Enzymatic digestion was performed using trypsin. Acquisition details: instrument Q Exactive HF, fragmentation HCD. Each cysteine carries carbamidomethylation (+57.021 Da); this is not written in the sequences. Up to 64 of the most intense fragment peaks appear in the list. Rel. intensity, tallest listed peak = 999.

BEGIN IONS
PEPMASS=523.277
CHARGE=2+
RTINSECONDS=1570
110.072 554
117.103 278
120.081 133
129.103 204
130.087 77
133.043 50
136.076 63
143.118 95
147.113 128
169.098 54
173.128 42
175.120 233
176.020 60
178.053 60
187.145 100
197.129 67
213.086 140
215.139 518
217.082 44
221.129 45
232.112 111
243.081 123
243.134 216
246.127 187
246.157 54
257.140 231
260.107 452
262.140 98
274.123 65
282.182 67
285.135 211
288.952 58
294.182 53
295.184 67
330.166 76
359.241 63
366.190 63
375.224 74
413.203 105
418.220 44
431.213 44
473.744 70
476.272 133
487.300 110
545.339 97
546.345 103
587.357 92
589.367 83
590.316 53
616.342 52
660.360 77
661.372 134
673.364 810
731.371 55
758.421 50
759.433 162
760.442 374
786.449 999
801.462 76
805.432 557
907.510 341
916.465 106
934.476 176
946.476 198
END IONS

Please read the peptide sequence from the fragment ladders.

The precursor, m/z 523.277 with charge state 2+, has neutral mass 1044.539 Da.

The y series goes from the C-terminus, and its starting value is water plus a proton (19.018):
y1 175.120: +156.102 = R
y2 246.157: +71.037 = A
y3 359.241: +113.084 = L/I
y4 487.300: +128.059 = Q
y5 616.342: +129.042 = E
y6 673.364: +57.022 = G
y7 786.449: +113.085 = L/I
y8 946.476: +160.027 = C(+57.02)
Beyond the last y ion, up to the whole peptide (MH+): 99.07 = V

VCLGEQLAR is the matched peptide, and its calculated mass is 1044.539 Da. The masses do not tell L from I, so that choice is not read from the ladders.

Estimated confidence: 0.85
Also possible: VCLGEQIAR - 0.15
Identified fragments (best match): Imm-C(cam) (133.04), y1 (175.12), a2 (232.11), y2 (246.16), b2 (260.11), y3 (359.24), y8++ (473.74), y4 (487.30), y5 (616.34), y6 (673.36), y7 (786.45), y8 (946.48)